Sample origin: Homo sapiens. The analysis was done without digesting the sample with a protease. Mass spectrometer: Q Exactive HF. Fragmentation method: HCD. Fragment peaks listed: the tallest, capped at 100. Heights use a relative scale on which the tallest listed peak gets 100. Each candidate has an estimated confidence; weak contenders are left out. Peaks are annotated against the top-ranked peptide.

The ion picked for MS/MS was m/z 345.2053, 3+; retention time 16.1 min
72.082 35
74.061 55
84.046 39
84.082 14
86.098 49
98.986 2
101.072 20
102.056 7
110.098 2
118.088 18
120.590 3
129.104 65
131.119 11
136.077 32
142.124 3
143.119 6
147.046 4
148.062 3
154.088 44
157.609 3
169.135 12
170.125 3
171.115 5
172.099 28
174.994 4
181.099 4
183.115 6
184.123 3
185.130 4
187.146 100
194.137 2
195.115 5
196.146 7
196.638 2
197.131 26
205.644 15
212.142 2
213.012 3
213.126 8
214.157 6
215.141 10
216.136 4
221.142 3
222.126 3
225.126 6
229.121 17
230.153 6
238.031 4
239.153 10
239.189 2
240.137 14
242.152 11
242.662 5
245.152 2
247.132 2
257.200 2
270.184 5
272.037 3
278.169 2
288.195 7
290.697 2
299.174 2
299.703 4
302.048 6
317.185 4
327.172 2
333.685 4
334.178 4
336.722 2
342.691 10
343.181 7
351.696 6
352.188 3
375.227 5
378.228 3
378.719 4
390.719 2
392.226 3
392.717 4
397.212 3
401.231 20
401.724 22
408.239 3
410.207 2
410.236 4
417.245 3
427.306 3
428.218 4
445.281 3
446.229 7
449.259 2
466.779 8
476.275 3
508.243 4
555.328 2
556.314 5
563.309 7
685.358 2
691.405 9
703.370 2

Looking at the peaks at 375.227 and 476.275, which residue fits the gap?
Measured gap 101.048 versus residue mass 101.048: a match to threonine (T).

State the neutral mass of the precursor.
Take the m/z, subtract 1.00728, multiply what remains by 3, and you get 1032.594 Da.

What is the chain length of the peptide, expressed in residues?
9 residues long.

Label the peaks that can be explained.
ion	m/z
y1 +V	118.088
y2 +E	247.132
y3 +K	375.227
y4 +T	476.275
y5 +S	563.309
y6 +K	691.405
y7++ +Q	410.236
y8++ +L	466.779
b2 +TL	215.141
y2-H2O	229.121
y7-H2O++	401.231
y7-NH3++	401.724
b2-H2O	197.131
a1	74.061
a2	187.146
KST-H2O internal	299.174
KST internal	317.185
KSTK internal	445.281
STKE internal	446.229
immonium V	72.082
immonium E-H2O	84.046
immonium K-NH3	84.082
immonium L/I	86.098
immonium Q	101.072
immonium E	102.056

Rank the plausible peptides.
TLQKSTKEV (99%)

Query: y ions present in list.
y1, y2, y3, y4, y5, y6, y7 and y8.

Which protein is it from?
Transcription intermediary factor 1-beta (TRIM28, Q13263), residues 269 to 277.

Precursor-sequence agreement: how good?
From the calculated m/z, 345.2011, an error of +12.1 ppm follows.

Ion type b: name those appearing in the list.
b2.